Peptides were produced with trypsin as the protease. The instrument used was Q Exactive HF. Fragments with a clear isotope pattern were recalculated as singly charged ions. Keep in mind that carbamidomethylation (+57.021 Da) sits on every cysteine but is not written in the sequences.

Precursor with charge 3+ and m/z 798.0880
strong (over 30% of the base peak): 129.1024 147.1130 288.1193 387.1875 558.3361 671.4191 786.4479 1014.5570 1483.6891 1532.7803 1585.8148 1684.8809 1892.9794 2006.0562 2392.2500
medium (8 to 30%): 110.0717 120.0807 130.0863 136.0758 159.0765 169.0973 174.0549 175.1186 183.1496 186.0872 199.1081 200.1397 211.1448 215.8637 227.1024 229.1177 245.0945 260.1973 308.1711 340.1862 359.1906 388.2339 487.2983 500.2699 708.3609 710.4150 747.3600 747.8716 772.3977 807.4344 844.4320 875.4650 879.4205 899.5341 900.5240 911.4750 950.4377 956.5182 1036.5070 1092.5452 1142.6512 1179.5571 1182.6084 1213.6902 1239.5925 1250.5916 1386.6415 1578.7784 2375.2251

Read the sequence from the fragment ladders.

A neutral mass of 2391.242 Da follows from the precursor at m/z 798.0880 with charge 3+.

y series from the C-terminal end, starting value H2O + H+ (19.018):
y1 175.1186: +156.1008 = R
y? 388.2339: +213.1153 = a gap that fits G + R, or N + V (order open)
y? 487.2983: +99.0644 = V
y? 558.3361: +71.0378 = A
y? 671.4191: +113.0830 = L/I
y? 786.4479: +115.0288 = D
y? 899.5341: +113.0862 = L/I
y? 1014.5570: +115.0229 = D
y? 1142.6512: +128.0942 = K
y? 1213.6902: +71.0390 = A
y? 1585.8148: +372.1246 = residues left unassigned
y? 1684.8809: +99.0661 = V
y? 1892.9794: +208.0985 = a gap that fits A + H (order open)
y? 2006.0562: +113.0768 = L/I
Taking the last y ion from MH+ leaves 386.19 = residues left unassigned

In the b series, reading runs from the N-terminus and begins at a proton (1.007):
b2 159.0765: +158.0692 = a gap that fits A + S, or G + T (order open)
b3 288.1193: +129.0428 = E
b4 387.1875: +99.0682 = V
b5 500.2699: +113.0824 = L/I
b7 708.3609: +208.0910 = a gap that fits A + H (order open)
b8 807.4344: +99.0735 = V
b? 1179.5571: +372.1227 = residues left unassigned
b? 1250.5916: +71.0345 = A

These steps get as far as [158.0692 Da]EVL[208.0910 Da]V[372.1227 Da]AKDLDLAV[213.1153 Da]R, leaving the gaps open. L stands for leucine or isoleucine, which have the same mass.

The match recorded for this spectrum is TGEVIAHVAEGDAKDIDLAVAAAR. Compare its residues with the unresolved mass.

TG accounts for the 158.0692 gap (calc. 158.069).
AH accounts for the 208.0910 gap (calc. 208.096).
AEGD accounts for the 372.1227 gap (calc. 372.128).
AAA accounts for the 213.1153 gap (calc. 213.111).
The peptide's calculated mass is 2391.239 Da.

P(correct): 99%
Marked peaks: 110.07 (imm(H)), 159.08 (b2), 175.12 (y1), 200.14 (int(AK)), 229.12 (int(EV)), 288.12 (b3), 308.17 (int(AHV)), 359.19 (a4), 387.19 (b4), 388.23 (y4), 487.30 (y5), 500.27 (b5), 558.34 (y6), 671.42 (y7), 708.36 (b7), 747.36 (b15++), 786.45 (y8), 807.43 (b8), 899.53 (y9), 911.48 (y18++), 1014.56 (y10), 1142.65 (y11), 1179.56 (b12), 1213.69 (y12), 1250.59 (b13), 1585.81 (y16), 1684.88 (y17), 1892.98 (y19), 2006.06 (y20), 2392.25 (precursor)